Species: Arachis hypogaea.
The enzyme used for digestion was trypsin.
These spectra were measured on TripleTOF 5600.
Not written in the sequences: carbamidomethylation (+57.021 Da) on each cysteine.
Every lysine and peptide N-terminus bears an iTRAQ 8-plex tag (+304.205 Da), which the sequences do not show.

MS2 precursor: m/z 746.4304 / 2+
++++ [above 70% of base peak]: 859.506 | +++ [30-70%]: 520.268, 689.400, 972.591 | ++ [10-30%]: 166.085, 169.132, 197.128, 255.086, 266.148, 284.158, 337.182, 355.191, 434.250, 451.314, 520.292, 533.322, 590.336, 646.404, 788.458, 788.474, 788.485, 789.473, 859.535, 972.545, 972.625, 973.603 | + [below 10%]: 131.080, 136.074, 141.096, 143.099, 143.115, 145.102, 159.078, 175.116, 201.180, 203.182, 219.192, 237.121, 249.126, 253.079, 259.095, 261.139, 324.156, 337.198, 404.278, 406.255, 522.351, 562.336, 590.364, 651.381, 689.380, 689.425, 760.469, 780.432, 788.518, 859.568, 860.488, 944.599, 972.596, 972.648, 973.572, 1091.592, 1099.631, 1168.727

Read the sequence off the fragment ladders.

Precursor at m/z 746.4304 and 2+, hence neutral mass 1490.846 Da.

y series, reading in from the C-terminus, initial value water plus a proton (19.018):
y1 166.085: +147.067 = F
y2 237.121: +71.036 = A
y3 324.156: +87.035 = S
y5 520.268: +196.112 = tentatively P + V, order unknown
MH+ minus the last y ion: 971.59 = a gap that this step does not resolve

b ions, from the N-terminus, starting at a proton (1.007):
b1 434.250: +433.243 = E with the terminal +304.21
b2 533.322: +99.072 = V
b3 590.336: +57.014 = G
b5 788.485: +198.149 = a gap consistent with V + V
b6 859.506: +71.021 = A
b7 972.596: +113.090 = L/I
b9 1168.727: +196.131 = tentatively P + V, order unknown
MH+ less water exceeds the last b ion by 305.12, corresponding to a gap that this step does not resolve

From these steps alone: EVG[198.149 Da]AL[196.131 Da]SAF. Each L may be isoleucine.

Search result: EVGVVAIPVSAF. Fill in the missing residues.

- VV: calculated 198.137, observed 198.149
- PV: calculated 196.121, observed 196.131
Total: 1490.865 Da calculated, 1490.846 Da from the precursor.

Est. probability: 99%
Marked peaks: y1 (166.085), y2 (237.121), y3 (324.156), y5 (520.268), b1 (434.250), b2 (533.322), b3 (590.336), b4 (689.425), b5 (788.485), b6 (859.506), b7 (972.596), b9 (1168.727), a1 (406.255), a3 (562.336), a7 (944.599), internal PVS-H2O (266.148), internal PVS (284.158)